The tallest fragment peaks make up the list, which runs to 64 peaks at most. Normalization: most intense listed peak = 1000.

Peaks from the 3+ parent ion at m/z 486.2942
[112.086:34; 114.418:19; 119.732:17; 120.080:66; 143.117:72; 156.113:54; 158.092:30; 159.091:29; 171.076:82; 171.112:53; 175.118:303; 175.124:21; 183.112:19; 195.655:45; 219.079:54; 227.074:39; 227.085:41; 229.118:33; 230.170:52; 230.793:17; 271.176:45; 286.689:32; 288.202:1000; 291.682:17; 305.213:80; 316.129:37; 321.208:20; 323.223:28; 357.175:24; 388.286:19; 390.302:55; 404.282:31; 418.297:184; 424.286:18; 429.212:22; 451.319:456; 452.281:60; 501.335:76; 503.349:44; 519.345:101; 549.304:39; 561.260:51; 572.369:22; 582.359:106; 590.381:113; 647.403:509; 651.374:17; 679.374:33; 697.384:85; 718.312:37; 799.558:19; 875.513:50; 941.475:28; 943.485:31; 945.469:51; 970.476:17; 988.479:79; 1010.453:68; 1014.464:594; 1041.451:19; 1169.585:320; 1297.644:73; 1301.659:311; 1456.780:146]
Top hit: [+304.2071]-ITAGLDMK[+304.2071]
Posterior probability: 0.99
Elemental formula: C52[13C]14H115N11[15N]4O18S; Matched intensity: 31%; Cleavages seen: 7 of 7; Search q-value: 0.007; From protein: T-complex protein 1 subunit beta (Cct2, Q5XIM9); Protein positions: 474-481; Species: Rattus norvegicus; Precursor neutral mass: 1455.861 Da
What each peak is:
  647.403 b4
  451.319 y1
  418.297 b1
  590.381 b3
  582.359 y2
  519.345 b2
  697.384 y3
  305.213 intact tag
  501.335 b2-H2O
  390.302 a1
  875.513 b6
  679.374 y3-H2O
  357.175 AGLD internal
  572.369 b3-H2O
  291.682 y2++

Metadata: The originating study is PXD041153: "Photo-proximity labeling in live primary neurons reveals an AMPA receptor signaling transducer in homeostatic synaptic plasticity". Source organism: Rattus norvegicus. Photo-proximity labeling with antibody-conjugated flavin photocatalysts was used in live primary rat neurons to biotinylate and recover proteins near the GluA1 subunit of AMPA receptors. Enriched proteins were quantified by TMT multiplexed proteomics to find interactors, leading to a calcium sensor involved in homeostatic plasticity. Experimental condition: material: primary neurons. The digesting enzyme was trypsin. Note that the instrument was Orbitrap Exploris 480. Multiply charged fragments may be listed at their singly charged m/z, since the data were charge-deconvoluted.